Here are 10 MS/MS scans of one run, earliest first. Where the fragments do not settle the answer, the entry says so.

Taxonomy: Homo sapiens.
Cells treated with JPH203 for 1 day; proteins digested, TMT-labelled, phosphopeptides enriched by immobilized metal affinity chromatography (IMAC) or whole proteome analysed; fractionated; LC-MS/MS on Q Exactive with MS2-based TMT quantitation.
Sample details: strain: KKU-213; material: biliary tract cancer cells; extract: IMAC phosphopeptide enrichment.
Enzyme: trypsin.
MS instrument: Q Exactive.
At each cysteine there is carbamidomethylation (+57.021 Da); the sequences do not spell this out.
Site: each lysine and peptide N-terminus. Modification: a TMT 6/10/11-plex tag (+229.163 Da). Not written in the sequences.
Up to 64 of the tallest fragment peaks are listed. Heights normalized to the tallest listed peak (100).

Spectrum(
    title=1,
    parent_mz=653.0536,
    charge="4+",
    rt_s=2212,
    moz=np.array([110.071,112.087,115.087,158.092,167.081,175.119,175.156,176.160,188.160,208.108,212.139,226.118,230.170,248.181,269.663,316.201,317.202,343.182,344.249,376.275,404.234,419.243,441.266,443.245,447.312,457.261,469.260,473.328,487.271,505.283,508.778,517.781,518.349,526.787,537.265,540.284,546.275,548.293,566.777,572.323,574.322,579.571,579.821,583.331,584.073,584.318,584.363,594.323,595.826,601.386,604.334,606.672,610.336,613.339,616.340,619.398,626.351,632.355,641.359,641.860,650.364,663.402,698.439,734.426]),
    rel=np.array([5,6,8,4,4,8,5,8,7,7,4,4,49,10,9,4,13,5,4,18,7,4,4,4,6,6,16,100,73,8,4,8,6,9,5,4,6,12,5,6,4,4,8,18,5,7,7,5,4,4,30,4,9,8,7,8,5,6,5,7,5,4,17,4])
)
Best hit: SST[+79.9663]PPRQS[+79.9663]PSRSSS[+79.9663]PQPK (very low, 30%); or SST[+79.9663]PPRQS[+79.9663]PSRS[+79.9663]SSPQPK (very low, 10%); or SST[+79.9663]PPRQS[+79.9663]PSRSS[+79.9663]SPQPK (very low, 10%); or SST[+79.9663]PPRQS[+79.9663]PS[+79.9663]RSSSPQPK (very low, 10%)
Fragment annotation (best match): 473.328 -> y2+; 487.271 -> b3-H3PO4+; 230.170 -> tag ion; 376.275 -> y1+; 698.439 -> y4+; 317.202 -> b1+; 641.860 -> y10-H3PO4++ isotope; 404.234 -> b2+; 584.318 -> b4-H3PO4+; 584.363 -> y3-NH3+; 112.087 -> immonium R-NH3; 641.359 -> y10-H3PO4++; 601.386 -> y3+; 419.243 -> b6-H3PO4++

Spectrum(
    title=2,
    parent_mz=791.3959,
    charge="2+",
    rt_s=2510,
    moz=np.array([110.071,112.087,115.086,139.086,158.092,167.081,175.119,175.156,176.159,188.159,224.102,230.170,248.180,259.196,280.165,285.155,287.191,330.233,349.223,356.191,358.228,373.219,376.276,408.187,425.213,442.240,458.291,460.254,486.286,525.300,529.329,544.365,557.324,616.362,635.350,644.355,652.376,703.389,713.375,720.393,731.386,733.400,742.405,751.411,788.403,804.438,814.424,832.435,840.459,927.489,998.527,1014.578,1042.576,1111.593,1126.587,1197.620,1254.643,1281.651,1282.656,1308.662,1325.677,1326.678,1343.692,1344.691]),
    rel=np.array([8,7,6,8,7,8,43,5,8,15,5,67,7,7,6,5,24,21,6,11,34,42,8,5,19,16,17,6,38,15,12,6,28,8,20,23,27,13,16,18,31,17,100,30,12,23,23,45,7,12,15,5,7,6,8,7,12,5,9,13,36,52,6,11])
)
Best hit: GAQASSTPLS[+79.9663]PTR (high, 99%)
Formula: C60[13C]4H110N18[15N]O25P; Monoisotopic mass: 1580.7762 Da; Precursor error: +0.6 ppm; Explained intensity: 66%; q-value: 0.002; Species: Homo sapiens
Fragment annotation: 742.405 -> p-H3PO4++; 230.170 -> tag ion; 832.435 -> b7+; 175.119 -> y1+; 373.219 -> y3+; 486.286 -> b3+; 358.228 -> b2+; 731.386 -> b6+; 557.324 -> b4+; 652.376 -> y6-H3PO4+; 287.191 -> b1+; 804.438 -> a7+; 644.355 -> b5+; 814.424 -> b7-H2O+; 330.233 -> a2+; 458.291 -> a3+; 442.240 -> y4-H3PO4+; 713.375 -> b6-H2O+; 998.527 -> y10-H3PO4+; 703.389 -> a6+; 529.329 -> a4+; 927.489 -> y9-H3PO4+; 356.191 -> y3-NH3+; 1126.587 -> y11-H3PO4+; 616.362 -> a5+; 259.196 -> a1+; 1042.576 -> b9+; 112.087 -> immonium R-NH3; 840.459 -> y8-H3PO4+; 158.092 -> y1-NH3+; 1197.620 -> y12-H3PO4+; 1111.593 -> b10-H3PO4+; 1014.578 -> a9+

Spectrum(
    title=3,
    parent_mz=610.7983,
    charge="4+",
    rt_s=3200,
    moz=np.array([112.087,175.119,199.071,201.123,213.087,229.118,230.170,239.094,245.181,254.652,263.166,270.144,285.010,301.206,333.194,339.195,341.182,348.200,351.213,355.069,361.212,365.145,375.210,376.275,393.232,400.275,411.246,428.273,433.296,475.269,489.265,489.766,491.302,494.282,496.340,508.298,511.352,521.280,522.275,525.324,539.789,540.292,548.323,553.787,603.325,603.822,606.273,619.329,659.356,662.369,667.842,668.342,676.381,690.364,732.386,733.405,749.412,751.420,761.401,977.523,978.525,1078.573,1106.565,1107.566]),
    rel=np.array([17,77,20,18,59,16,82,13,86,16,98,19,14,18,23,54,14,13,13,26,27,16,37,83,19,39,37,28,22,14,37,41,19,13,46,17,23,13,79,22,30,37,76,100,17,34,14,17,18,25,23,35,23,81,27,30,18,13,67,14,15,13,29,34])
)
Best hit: RSFEVEEVETPNST[+79.9663]PPRR via the M+1 peak (medium, 75%); or RSFEVEEVETPNS[+79.9663]TPPRR via the M+1 peak (very low, 10%); or RSFEVEEVET[+79.9663]PNSTPPRR via the M+1 peak (very low, 5%)
Species: Homo sapiens
Fragment annotation (best match): 553.787 -> b7++; 263.166 -> y4++; 230.170 -> tag ion; 175.119 -> y1+; 489.766 -> b6++ isotope; 375.210 -> b4++; 411.246 -> y3-NH3+; 489.265 -> b6++; 668.342 -> b9++ isotope; 603.822 -> b8++ isotope; 1107.566 -> b7+ isotope; 1106.565 -> b7+; 428.273 -> y3+; 732.386 -> b4-NH3+; 667.842 -> b9++; 525.324 -> y4+; 749.412 -> b4+; 508.298 -> y4-NH3+; 112.087 -> immonium R-NH3; 603.325 -> b8++; 254.652 -> y4-NH3++; 978.525 -> b6+ isotope; 977.523 -> b6+; 348.200 -> y6-H3PO4++; 351.213 -> int PPR; 1078.573 -> a7+

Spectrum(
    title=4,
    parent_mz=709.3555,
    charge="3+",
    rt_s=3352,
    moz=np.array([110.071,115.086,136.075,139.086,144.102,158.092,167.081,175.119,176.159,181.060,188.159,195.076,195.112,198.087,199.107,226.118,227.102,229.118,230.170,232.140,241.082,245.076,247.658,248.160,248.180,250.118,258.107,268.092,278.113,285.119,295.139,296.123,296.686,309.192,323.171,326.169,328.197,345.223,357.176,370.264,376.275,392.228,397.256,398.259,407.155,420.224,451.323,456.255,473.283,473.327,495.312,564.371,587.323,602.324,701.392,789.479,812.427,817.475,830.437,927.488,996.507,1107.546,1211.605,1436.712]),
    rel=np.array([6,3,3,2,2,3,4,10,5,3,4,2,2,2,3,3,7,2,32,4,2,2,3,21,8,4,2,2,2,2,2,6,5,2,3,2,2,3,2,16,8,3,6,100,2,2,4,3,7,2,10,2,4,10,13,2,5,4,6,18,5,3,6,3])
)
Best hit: PAPPPQSQS[+79.9663]PEVEQLGR (fairly high, 95%)
Formula: C86[13C]4H146N24[15N]O32P; Monoisotopic mass: 2125.0408 Da; Precursor error: +1.8 ppm; Explained intensity: 69%; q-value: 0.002; Species: Homo sapiens
Fragment annotation: 398.259 -> b2+; 230.170 -> tag ion; 927.488 -> y8+; 370.264 -> a2+; 701.392 -> y6+; 602.324 -> y5+; 495.312 -> b3+; 175.119 -> y1+; 473.283 -> y4+; 227.102 -> int PE; 830.437 -> y7+; 1211.605 -> y11-H3PO4+; 996.507 -> y9-H3PO4+; 812.427 -> y7-H2O+; 817.475 -> b6+; 232.140 -> y2+; 158.092 -> y1-NH3+; 323.171 -> int PPQ; 226.118 -> int PQ; 345.223 -> y3+; 456.255 -> y4-NH3+; 1436.712 -> y13-H3PO4+; 199.107 -> int PE-CO; 357.176 -> int VEQ; 195.112 -> int PP; 420.224 -> int PPPQ; 229.118 -> int EV; 258.107 -> int EQ; 789.479 -> a6+; 328.197 -> y3-NH3+; 326.169 -> int PEV

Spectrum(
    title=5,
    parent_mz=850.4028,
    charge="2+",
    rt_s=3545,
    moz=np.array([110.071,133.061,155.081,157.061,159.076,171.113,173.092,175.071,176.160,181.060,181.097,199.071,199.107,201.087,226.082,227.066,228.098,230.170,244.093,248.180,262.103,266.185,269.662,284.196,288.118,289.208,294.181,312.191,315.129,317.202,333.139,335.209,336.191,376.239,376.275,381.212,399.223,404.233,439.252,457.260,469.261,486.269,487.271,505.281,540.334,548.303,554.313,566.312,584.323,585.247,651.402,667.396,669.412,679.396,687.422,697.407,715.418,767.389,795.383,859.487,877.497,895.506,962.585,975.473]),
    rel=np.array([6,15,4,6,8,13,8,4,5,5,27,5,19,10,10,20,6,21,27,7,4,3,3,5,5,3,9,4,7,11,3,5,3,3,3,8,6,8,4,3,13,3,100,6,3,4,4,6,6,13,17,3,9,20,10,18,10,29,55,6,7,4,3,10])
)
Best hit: SST[+79.9663]PLPTISSSAEN (fairly high, 90%)
Formula: C65[13C]4H116N16[15N]O30P; Monoisotopic mass: 1698.7916 Da; Precursor error: -0.3 ppm; Explained intensity: 67%; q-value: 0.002; Species: Homo sapiens
Fragment annotation: 487.271 -> b3-H3PO4+; 795.383 -> b5+; 767.389 -> a5+; 244.093 -> y2-H2O+; 181.097 -> int PT-H2O; 230.170 -> tag ion; 199.107 -> int PT; 697.407 -> b5-H3PO4+; 133.061 -> y1+; 171.113 -> int PT-CO; 585.247 -> b3+; 317.202 -> b1+; 975.473 -> b7-H2O+; 201.087 -> int AE; 294.181 -> int LPT-H2O; 159.076 -> int SA; 173.092 -> int AE-CO; 404.233 -> b2+; 315.129 -> y3-H2O+; 157.061 -> int SS-H2O; 399.223 -> int PTIS; 584.323 -> b4-H3PO4+; 288.118 -> int SAE; 312.191 -> int LPT; 175.071 -> int SS; 895.506 -> b7-H3PO4+; 262.103 -> y2+; 289.208 -> a1+; 376.239 -> a2+; 333.139 -> y3+

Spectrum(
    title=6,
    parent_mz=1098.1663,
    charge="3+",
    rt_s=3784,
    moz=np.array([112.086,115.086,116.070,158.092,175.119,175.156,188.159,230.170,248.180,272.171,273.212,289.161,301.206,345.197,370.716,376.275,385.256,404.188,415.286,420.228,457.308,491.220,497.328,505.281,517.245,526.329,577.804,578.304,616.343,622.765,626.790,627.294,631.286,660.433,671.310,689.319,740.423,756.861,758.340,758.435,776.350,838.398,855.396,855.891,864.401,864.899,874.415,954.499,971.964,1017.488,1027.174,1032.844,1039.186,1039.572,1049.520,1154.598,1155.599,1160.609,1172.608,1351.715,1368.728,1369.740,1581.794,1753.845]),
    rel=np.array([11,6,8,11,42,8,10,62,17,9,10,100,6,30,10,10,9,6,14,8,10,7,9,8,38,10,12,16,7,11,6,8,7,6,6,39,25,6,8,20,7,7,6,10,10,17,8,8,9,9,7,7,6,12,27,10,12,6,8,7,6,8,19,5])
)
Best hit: ARSVDALDDLTPPS[+79.9663]T[+79.9663]AESGSRSPTSN[+0.9840]GGR via the M+1 peak (medium, 80%)
Fragment annotation: 289.161 -> y3+; 230.170 -> tag ion; 175.119 -> y1+; 689.319 -> y7+; 740.423 -> b5-H2O+; 758.435 -> b5+; 578.304 -> b9-H2O++ isotope; 1155.599 -> b9-H2O+ isotope; 1039.572 -> b8-H2O+; 577.804 -> b9-H2O++; 112.086 -> immonium R-NH3; 158.092 -> y1-NH3+; 526.329 -> b3-H2O+; 1154.598 -> b9-H2O+; 273.212 -> a1+; 370.716 -> b5-H2O++; 457.308 -> b2+; 1369.740 -> b11-H2O+ isotope; 1172.608 -> b9+; 758.340 -> y8-H2O+; 776.350 -> y8+; 491.220 -> y5+; 301.206 -> b1+; 404.188 -> y4+; 671.310 -> y7-H2O+; 1368.728 -> b11-H2O+

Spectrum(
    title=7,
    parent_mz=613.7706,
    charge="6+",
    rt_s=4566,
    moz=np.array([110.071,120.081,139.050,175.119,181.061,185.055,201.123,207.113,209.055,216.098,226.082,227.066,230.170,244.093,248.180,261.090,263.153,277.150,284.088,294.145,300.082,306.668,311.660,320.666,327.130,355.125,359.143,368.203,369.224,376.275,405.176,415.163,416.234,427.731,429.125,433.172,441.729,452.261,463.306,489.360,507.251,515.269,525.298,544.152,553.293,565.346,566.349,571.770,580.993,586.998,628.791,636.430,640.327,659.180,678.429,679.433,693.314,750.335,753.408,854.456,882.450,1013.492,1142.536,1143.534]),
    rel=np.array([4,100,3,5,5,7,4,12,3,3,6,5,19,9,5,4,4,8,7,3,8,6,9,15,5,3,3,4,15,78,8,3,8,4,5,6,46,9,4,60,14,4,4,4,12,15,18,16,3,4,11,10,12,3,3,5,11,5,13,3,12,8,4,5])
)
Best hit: EGHSLEMENENLVEN[+0.9840]GADS[+79.9663]DEDDNSFLK via the M+1 peak (low, 55%); or EGHSLEMENENLVENGADS[+79.9663]DEDDNSFLK via the M+2 peak (very low, 20%); or EGHSLEMENENLVENGADSDEDDNS[+79.9663]FLK via the M+2 peak (very low, 10%)
Species: Homo sapiens
Fragment annotation (best match): 120.081 -> immonium F; 376.275 -> y1+; 489.360 -> y2+; 441.729 -> b6++; 230.170 -> tag ion; 571.770 -> b8++; 320.666 -> b4++; 507.251 -> b7++; 753.408 -> b5+; 640.327 -> b4+; 553.293 -> b3+; 882.450 -> b6+; 628.791 -> b9++; 693.314 -> b10++; 636.430 -> y3+; 244.093 -> int EN; 311.660 -> b4-H2O++; 416.234 -> b2+; 1013.492 -> b7+; 277.150 -> b3++; 226.082 -> int EN-H2O; 1143.534 -> b8+ isotope; 750.335 -> b11++; 368.203 -> b5-H2O++; 1142.536 -> b8+; 525.298 -> a3+; 201.123 -> int SL; 110.071 -> immonium H; 261.090 -> int EM; 854.456 -> a6+; 216.098 -> int EN-CO

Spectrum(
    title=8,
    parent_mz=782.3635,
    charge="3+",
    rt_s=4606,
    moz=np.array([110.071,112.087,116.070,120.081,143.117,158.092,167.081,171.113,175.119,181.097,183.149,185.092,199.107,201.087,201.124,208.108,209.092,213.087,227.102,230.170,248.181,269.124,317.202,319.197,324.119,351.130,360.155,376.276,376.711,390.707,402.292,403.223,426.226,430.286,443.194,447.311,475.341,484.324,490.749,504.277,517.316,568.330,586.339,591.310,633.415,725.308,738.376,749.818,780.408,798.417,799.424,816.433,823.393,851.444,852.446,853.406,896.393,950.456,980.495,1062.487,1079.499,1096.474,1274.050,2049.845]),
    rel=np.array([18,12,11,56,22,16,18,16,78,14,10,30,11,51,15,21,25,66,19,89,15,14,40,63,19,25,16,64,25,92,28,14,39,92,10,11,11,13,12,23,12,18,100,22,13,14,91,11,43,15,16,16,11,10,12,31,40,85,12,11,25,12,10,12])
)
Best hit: SLSS[+79.9663]PDAEAVEPDFSSIER (high, 98%)
Formula: C94[13C]4H155N23[15N]O40P; Monoisotopic mass: 2344.0675 Da; Precursor error: +0.5 ppm; Explained intensity: 61%; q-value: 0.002; Species: Homo sapiens
Fragment annotation: 586.339 -> b4-H3PO4+; 430.286 -> b2+; 738.376 -> y6+; 230.170 -> tag ion; 950.456 -> y8+; 175.119 -> y1+; 213.087 -> int PD; 120.081 -> immonium F; 201.087 -> int AE; 896.393 -> b6+; 317.202 -> b1+; 853.406 -> y7+; 185.092 -> int PD-CO; 402.292 -> a2+; 1079.499 -> y9+; 209.092 -> int EP-H2O; 504.277 -> y4+; 143.117 -> int AV-CO; 591.310 -> y5+; 227.102 -> int EP; 171.113 -> int AV; 360.155 -> int PDF; 158.092 -> y1-NH3+; 201.124 -> int LS; 798.417 -> b6-H3PO4+; 112.087 -> immonium R-NH3; 517.316 -> b3+; 1096.474 -> b8+; 199.107 -> int EP-CO

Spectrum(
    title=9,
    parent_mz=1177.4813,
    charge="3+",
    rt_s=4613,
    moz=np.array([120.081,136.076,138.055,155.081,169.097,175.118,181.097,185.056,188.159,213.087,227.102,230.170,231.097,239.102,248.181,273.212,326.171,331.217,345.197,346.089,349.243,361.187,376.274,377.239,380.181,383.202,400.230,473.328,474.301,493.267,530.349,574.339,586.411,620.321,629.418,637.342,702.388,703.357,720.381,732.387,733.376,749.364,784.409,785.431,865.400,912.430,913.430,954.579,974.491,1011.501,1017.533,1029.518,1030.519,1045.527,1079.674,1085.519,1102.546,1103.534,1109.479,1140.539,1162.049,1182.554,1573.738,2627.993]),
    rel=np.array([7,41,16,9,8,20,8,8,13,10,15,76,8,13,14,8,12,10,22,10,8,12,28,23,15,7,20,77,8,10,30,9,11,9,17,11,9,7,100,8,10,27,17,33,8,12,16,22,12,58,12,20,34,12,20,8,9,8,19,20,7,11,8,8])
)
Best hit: FPSGNQGGAGPSQGSGGGTGGS[+79.9663]VYTEDNDDDLYG via the M+1 peak (very low, 15%); or FPSGNQGGAGPSQGSGGGT[+79.9663]GGSVYTEDNDDDLYG via the M+1 peak (very low, 10%); or FPSGNQGGAGPSQGSGGGTGGSVYT[+79.9663]EDNDDDLYG via the M+1 peak (very low, 10%); or FPSGNQGGAGPSQGSGGGTGGSVY[+79.9663]TEDNDDDLYG via the M+1 peak (very low, 10%)
Fragment annotation (best match): 230.170 -> tag ion; 136.076 -> immonium Y; 377.239 -> b1+; 239.102 -> y2+; 1045.527 -> b9+; 974.491 -> b8+; 1017.533 -> a9+; 1102.546 -> b10+; 732.387 -> b5+; 1085.519 -> b10-NH3+; 349.243 -> a1+; 120.081 -> immonium F

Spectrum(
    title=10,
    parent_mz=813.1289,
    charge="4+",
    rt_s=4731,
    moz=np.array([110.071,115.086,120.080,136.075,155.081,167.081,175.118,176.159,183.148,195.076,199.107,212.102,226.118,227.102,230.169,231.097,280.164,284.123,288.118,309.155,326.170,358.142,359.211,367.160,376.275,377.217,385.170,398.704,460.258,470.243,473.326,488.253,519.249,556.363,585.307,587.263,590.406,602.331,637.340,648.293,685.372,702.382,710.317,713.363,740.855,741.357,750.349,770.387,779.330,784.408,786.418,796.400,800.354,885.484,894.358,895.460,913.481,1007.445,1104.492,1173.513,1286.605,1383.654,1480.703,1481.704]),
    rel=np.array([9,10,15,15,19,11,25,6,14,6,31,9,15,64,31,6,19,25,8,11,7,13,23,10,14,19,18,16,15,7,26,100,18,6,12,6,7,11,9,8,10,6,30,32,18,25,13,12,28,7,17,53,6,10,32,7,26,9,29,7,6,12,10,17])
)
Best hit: EEPQTVPEM[+15.9949]PGETPPLS[+79.9663]PIDMESQER via the M+1 peak (high, 99%)
Formula: C131[13C]4H216N32[15N]O53PS2; Monoisotopic mass: 3247.4505 Da; Explained intensity: 69%; Species: Homo sapiens
Fragment annotation: 488.253 -> b2+; 227.102 -> int EP; 796.400 -> b5-H2O+; 894.358 -> y7+; 713.363 -> b4+; 230.169 -> tag ion; 199.107 -> int TP; 1104.492 -> y9+; 779.330 -> y6+; 913.481 -> b6+; 741.357 -> y13-H3PO4++ isotope; 175.118 -> y1+; 284.123 -> int PGE; 359.211 -> b1+; 155.081 -> int PG; 385.170 -> int PGET; 740.855 -> y13-H3PO4++; 519.249 -> y4+; 1481.704 -> y13-H3PO4+ isotope; 226.118 -> int PQ; 460.258 -> a2+; 585.307 -> b3+; 1383.654 -> b10+; 1480.703 -> y13-H3PO4+; 885.484 -> a6+; 685.372 -> a4+; 1007.445 -> y8+; 288.118 -> int GET; 648.293 -> y5+; 470.243 -> b2-H2O+; 895.460 -> b6-H2O+; 1173.513 -> y10-H3PO4+; 326.170 -> int VPE; 587.263 -> y10-H3PO4++; 1286.605 -> b9+; 231.097 -> int ET